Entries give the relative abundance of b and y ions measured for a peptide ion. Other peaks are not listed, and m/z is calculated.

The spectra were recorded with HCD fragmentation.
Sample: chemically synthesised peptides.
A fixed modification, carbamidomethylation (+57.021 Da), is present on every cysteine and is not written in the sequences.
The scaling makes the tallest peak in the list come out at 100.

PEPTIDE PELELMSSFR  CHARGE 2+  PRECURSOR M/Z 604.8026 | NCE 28
175.119 7 y1
227.103 100 b2
322.187 2 y2
340.187 33 b3
409.219 8 y3
469.229 31 b4
496.251 32 y4
582.313 15 b5
627.292 46 y5
713.354 6 b6
740.376 50 y6
800.386 3 b7
869.419 51 y7
982.503 84 y8
1111.545 23 y9

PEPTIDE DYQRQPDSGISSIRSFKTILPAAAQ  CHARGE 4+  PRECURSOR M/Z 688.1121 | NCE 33
147.076 100 y1
218.114 25 y2
279.098 3 b2
289.151 2 y3
346.162 1 b5++
394.688 1 b6++
407.156 1 b3
457.241 9 y5
495.717 1 b8++
524.228 2 b9++
535.266 1 b14+++
563.257 4 b4
570.325 1 y6
580.770 1 b10++
616.351 1 y18+++
689.680 1 b18+++
691.316 7 b5
727.375 2 b19+++
765.069 1 b20+++
795.454 5 y15++
797.420 1 b21+++
802.395 2 b14++
821.099 2 b22+++
824.450 2 y23+++
844.778 2 b23+++
845.911 1 b15++
868.457 2 b24+++
903.396 5 b7
919.445 3 b16++
983.492 2 b17++
1034.016 1 b18++
1047.449 4 b9
1090.558 3 b19++
1147.100 3 b20++

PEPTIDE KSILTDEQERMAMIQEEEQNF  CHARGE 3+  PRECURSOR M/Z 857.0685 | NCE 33
166.086 48 y1
216.134 9 b2
280.129 36 y2
329.218 21 b3
408.188 7 y3
442.302 18 b4
543.350 6 b5
600.815 9 b10++
658.377 12 b6
666.335 13 b11++
701.853 55 b12++
767.374 100 b13++
787.420 5 b7
823.916 64 b14++
887.945 48 b15++
952.466 29 b16++
1016.988 28 b17++
1044.521 4 b9
1081.509 12 b18++
1145.538 6 b19++
1177.536 5 y19++
1200.622 4 b10

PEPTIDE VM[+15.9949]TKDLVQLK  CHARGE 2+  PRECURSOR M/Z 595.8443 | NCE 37
147.113 99 y1
247.111 52 b2
260.197 81 y2
348.159 16 b3
352.686 3 b6++
388.255 41 y3
402.220 4 b7++
422.269 19 y7++
466.250 6 b8++
472.792 20 y8++
476.254 3 b4
487.324 32 y4
546.310 56 y9++
591.281 19 b5
600.408 46 y5
704.365 30 b6
715.435 100 y6
803.433 25 b7
843.530 53 y7
931.492 10 b8
944.578 85 y8
1091.613 3 y9

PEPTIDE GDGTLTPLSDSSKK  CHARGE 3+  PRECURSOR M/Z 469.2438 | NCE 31
147.113 9 y1
173.056 26 b2
225.140 3 y4++
230.077 5 b3
275.208 3 y2
282.653 2 y5++
326.169 6 y6++
331.125 3 b4
362.240 3 y3
382.711 2 y7++
431.237 100 y8++
449.272 15 y4
481.761 36 y9++
538.303 6 y10++
545.257 2 b6
564.299 13 y5
588.827 1 y11++
617.338 6 y12++
630.309 1 b13++
642.309 1 b7
651.331 54 y6
674.851 1 y13++
764.415 15 y7
861.468 70 y8
962.515 9 y9
1075.599 2 y10

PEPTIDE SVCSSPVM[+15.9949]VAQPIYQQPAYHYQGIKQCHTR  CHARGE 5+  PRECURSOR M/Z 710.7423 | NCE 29
175.119 5 y1
187.108 27 b2
276.167 1 y2
347.138 17 b3
413.226 3 y3
415.208 2 y6++
434.170 5 b4
500.261 2 y8++
521.202 8 b5
530.925 2 y12+++
564.291 2 y9++
573.256 6 y4
586.955 12 y14+++
629.641 2 y15+++
645.822 8 y10++
672.327 4 y16+++
701.315 8 y5
714.352 15 y11++
717.324 17 b7
726.681 19 y17+++
764.376 6 y18+++
795.883 10 y12++
796.727 83 y19+++
829.410 8 y6
831.402 8 y13++
864.359 22 b8
879.928 100 y14++
943.958 13 y15++
963.427 9 b9
1007.987 14 y16++
1034.464 4 b10
1089.519 37 y17++
1127.574 5 y9
1146.061 7 y18++
1194.587 12 y19++
1290.637 4 y10